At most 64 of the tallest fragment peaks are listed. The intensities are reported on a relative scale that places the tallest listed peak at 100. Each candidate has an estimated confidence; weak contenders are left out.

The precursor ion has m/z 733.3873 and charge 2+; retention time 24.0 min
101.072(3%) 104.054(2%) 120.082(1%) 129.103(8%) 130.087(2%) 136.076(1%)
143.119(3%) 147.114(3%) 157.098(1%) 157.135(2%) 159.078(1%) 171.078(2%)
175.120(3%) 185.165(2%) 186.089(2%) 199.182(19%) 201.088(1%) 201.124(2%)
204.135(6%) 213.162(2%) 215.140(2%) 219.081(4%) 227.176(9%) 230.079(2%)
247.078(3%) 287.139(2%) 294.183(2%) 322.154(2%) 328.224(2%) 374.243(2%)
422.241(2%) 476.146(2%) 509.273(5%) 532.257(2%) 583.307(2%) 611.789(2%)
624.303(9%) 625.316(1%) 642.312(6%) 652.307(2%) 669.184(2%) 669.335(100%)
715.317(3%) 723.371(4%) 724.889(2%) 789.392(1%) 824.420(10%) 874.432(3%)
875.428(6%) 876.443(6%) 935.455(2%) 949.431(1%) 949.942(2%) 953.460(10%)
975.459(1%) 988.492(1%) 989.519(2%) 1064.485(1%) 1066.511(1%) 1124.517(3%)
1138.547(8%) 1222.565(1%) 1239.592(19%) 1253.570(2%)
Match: LITGQETVDSGAFK (confident)
Formula: C64H104N16O23
Monoisotopic mass: 1464.7460 Da
Neutral mass: 1464.760 Da
Order not fixed by the main ion series: G4-Q5, G11-A12
Ions assigned:
  101.072 Q immonium
  120.082 F immonium
  129.103 y1-H2O+
  130.087 y1-NH3+
  147.114 y1+
  199.182 a2+
  227.176 b2+
  287.139 TGQ internal
  294.183 y2+
  328.224 b3+
  422.241 y4+
  509.273 y5+
  532.257 y10-H2O++
  611.789 y12-NH3++
  624.303 y6+
  625.316 b6-NH3+
  723.371 y7+
  824.420 y8+
  935.455 y9-H2O+
  953.460 y9+
  1064.485 y10-NH3+
  1138.547 y11+
  1222.565 y12-NH3+
  1239.592 y12+

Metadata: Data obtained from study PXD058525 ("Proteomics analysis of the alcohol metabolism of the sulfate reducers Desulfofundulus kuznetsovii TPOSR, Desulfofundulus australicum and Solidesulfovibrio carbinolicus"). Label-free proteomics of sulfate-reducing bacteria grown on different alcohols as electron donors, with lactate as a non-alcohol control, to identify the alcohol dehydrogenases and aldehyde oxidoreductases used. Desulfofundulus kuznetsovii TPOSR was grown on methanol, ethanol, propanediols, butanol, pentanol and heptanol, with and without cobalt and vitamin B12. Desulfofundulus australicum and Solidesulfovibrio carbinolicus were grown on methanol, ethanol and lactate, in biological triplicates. Mid-exponential cells pelleted, sonicated, reduced (DTT), urea-denatured, acrylamide-alkylated, protein aggregation capture on magnetic beads, on-bead trypsin digestion, C8 cleanup; label-free nLC-MS/MS on Orbitrap Exploris 480. Digestion: trypsin. MS instrument: Orbitrap Exploris 480 | fragmentation: HCD.